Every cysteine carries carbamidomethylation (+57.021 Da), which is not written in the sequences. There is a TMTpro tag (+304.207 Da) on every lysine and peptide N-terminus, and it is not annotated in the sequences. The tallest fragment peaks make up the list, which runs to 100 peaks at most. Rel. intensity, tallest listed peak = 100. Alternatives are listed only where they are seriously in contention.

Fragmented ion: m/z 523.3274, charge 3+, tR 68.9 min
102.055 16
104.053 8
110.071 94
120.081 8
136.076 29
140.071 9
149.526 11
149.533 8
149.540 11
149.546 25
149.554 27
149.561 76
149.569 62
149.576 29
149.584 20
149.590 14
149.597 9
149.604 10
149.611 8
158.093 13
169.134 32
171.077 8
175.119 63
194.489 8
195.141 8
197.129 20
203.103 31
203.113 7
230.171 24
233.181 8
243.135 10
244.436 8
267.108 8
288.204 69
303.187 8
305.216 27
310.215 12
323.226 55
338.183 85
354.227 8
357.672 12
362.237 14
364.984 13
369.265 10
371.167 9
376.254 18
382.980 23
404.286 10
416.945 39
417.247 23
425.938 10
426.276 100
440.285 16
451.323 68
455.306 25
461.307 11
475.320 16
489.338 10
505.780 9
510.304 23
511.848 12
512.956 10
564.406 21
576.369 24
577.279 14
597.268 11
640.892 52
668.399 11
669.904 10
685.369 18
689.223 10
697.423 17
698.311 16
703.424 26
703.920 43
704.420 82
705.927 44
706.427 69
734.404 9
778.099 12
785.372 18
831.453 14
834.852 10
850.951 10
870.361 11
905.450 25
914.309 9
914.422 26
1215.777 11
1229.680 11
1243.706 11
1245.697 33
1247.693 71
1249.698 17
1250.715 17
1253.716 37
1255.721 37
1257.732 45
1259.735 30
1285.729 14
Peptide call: KATIEELR - 90%
Theoretical neutral mass: 1566.9590 Da | Mass error: +0.8 ppm | Share of listed intensity explained: 14% | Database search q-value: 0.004 | Protein: E3 ubiquitin-protein ligase UHRF2 (Uhrf2, Q7TMI3) | Protein positions: 22-29 | Protein's organism: Mus musculus | Neutral mass: 1566.960 Da
Peak annotations: 102.055 = E immonium | 158.093 = y1-NH3 | 175.119 = y1 | 288.204 = y2 | 305.216 = tag ion | 369.265 = b1++ | 417.247 = y3 | 455.306 = b3++ | 511.848 = b4++ | 576.369 = b5++ | 640.892 = b6++ | 831.453 = y7

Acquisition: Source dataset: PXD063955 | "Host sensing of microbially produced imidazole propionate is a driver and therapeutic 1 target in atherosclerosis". In terms of species, the sample is from Mus musculus. Cells lysed in 2% SDS/TCEP buffer with protease and phosphatase inhibitors, boiled, clarified; protein digested and analysed by LC-MS/MS on an Orbitrap Fusion, likely isobaric-labelled multiplexes with peptide fractions. Protein digestion was performed with trypsin. Mass spectrometer Orbitrap Fusion, fragmentation HCD.